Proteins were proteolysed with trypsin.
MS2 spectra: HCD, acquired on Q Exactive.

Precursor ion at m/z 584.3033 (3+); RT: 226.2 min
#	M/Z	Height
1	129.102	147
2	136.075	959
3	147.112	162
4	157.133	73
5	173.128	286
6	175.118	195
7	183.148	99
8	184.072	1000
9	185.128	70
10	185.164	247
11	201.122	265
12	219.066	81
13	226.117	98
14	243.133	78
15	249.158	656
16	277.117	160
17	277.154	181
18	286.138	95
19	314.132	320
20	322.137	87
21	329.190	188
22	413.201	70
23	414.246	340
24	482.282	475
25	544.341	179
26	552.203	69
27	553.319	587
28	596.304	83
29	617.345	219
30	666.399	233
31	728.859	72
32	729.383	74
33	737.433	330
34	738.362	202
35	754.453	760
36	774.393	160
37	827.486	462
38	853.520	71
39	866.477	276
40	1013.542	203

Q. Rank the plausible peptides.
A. YLEQGFFEALAGLHR (almost certain, 99%)

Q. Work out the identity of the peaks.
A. 136.075 = imm(Y); 249.158 = a2; 553.319 = y5; 482.282 = y4; 737.433 = y7; 866.477 = y8; 666.399 = y6; 1013.542 = y9; 175.118 = y1; 277.154 = b2; 277.117 = int(FE); 243.133 = int(LE); 157.133 = int(AL-CO); 728.859 = y13-H2O^2+; 185.128 = int(AL)

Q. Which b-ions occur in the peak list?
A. b2.

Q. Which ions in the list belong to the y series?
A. y1, y4, y5, y6, y7, y8 and y9.

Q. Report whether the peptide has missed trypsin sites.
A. The peptide contains none.

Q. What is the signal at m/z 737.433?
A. m/z: 737.433 | Ion: y7 | Description: the last 7 residues (ALAGLHR), charge 1+